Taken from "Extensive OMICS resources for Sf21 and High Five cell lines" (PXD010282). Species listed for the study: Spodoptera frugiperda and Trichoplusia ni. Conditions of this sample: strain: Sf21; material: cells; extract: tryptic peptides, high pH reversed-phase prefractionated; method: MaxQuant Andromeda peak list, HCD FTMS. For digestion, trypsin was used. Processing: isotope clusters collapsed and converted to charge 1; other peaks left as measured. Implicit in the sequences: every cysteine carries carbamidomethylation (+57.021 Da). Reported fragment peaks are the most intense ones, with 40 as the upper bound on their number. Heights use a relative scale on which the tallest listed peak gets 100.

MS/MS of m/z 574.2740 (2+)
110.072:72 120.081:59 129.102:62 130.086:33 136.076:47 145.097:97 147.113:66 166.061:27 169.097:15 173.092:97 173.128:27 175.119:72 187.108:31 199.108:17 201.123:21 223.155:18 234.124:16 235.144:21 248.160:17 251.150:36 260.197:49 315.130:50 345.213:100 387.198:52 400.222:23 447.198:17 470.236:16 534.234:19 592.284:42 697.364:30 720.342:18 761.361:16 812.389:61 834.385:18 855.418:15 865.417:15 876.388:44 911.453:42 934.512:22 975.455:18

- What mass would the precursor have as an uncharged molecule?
  The expression (m/z − 1.00728) × 2 evaluates to 1146.533 Da.

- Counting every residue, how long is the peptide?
  Its length is 10 residues.

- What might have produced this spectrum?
  TAVDNLM(+15.99)PDR
Confidence: firm

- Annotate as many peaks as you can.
  145.097 (a(2)), 173.092 (b(2)), 175.119 (y(1)), 387.198 (y(3)), 470.236 (y(4)-64), 534.234 (y(4)), 697.364 (y(6)-64), 812.389 (y(7)-64), 876.388 (y(7)), 911.453 (y(8)-64), 975.455 (y(8))

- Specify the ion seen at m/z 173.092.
  The m/z 173.092 peak is b(2), meaning the first 2 residues (TA), charge 1+.

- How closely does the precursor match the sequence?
  Since the calculated m/z is 574.2742, the error works out to -0.4 ppm.

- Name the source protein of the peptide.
  SFRICE_004923 (SFRICE_004923, A0A2H1WVB6, Spodoptera frugiperda), residues 141 to 150 (other genes whose proteins hold it: 2).

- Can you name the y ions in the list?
  y1, y3, y4, y7 and y8.